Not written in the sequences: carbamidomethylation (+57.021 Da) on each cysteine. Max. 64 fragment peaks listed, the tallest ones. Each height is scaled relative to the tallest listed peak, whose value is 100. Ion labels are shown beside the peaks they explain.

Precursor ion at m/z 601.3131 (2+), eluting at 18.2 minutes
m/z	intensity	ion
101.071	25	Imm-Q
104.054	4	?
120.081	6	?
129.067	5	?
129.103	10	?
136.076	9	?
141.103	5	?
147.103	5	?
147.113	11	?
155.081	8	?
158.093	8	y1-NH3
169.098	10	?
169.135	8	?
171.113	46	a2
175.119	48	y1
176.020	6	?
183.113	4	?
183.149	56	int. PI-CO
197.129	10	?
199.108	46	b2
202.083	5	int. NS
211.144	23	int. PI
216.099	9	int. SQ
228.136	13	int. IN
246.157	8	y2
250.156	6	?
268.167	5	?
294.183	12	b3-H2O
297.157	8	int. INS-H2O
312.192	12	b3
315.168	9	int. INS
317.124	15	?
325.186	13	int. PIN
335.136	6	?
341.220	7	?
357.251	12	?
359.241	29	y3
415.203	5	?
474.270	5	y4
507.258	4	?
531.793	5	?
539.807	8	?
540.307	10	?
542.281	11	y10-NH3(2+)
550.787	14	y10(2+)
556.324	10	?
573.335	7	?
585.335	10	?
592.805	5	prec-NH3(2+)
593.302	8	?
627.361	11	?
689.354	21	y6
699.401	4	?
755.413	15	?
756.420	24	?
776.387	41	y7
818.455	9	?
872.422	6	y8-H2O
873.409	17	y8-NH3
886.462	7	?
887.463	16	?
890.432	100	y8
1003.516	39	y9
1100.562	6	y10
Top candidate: TPINSSQDLAR
Conf.: 99%
Modifications: none
Calculated monoisotopic mass: 1200.6099 Da
Share of listed intensity explained: 68%
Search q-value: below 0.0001
Source protein: Uncharacterized protein (CHLRE_11g475600v5, A0A2K3D8B9)
Residues: 127-137
Taxon: Chlamydomonas reinhardtii

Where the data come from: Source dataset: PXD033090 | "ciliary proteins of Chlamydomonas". The biological material was derived from Chlamydomonas reinhardtii. Conditions of this sample: strain: 21gr (CC-1690, mt+); genotype: wild type; material: cilia. Enzyme used for proteolysis: trypsin. Which instrument and fragmentation? Q Exactive HF and HCD.